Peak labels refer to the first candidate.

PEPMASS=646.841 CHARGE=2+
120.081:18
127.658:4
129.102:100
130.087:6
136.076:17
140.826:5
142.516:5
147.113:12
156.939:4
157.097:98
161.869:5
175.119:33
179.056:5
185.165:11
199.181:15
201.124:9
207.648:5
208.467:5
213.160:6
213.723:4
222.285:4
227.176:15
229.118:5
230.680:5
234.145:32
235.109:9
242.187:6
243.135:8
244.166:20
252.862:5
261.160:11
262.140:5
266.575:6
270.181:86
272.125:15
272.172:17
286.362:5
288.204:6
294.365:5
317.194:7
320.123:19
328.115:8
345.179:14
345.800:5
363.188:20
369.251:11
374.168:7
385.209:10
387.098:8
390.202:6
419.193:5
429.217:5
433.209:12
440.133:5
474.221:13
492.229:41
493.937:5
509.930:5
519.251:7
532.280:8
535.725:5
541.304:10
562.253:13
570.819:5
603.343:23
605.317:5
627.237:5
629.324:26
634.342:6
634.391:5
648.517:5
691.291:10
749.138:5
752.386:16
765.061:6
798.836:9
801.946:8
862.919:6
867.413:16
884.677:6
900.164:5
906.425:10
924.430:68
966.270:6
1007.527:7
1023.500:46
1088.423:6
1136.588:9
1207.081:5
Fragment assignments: imm F (120.08), a1 (129.10), y1-NH3 (130.09), y1 (147.11), b1 (157.10), int. LV-CO (185.17), int. LV (213.16), y2 (234.15), a2 (242.19), int. IE (243.14), int. FI (261.16), b2 (270.18), int. VGD (272.13), int. GDF (320.12), y3-H2O (345.18), y3 (363.19), b3 (369.25), int. LVGD (385.21), int. FIE (390.20), int. VGDF (419.19), int. GDFI (433.21), y4-H2O (474.22), y4 (492.23), b5 (541.30), y5 (605.32), y6 (752.39), y7 (867.41), y8-H2O (906.43), y8 (924.43), y9 (1023.50), y10 (1136.59)
Top candidate: [Carbamyl]-LLVGDFIEESK (firm, 99%)
Elemental formula: C58H93N13O20
Calculated monoisotopic mass: 1291.6660 Da
Backbone bonds with an ion: 10 of 10
Species: Homo sapiens
Measured neutral mass: 1291.667 Da
Order not shown by the fragments: none

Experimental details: Species of origin: Homo sapiens. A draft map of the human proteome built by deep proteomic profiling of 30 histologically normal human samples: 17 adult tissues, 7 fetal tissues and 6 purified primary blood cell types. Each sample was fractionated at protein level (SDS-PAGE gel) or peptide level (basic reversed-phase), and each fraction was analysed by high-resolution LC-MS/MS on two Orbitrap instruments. Sample conditions: clinical group: histologically normal; time: adult; material: CD4+ T cells; extract: basic reversed-phase peptide fractionation; method: basic reversed-phase fractionation, LTQ Orbitrap Elite; fraction: 10. Protease for the digest: trypsin. Acquired with HCD fragmentation.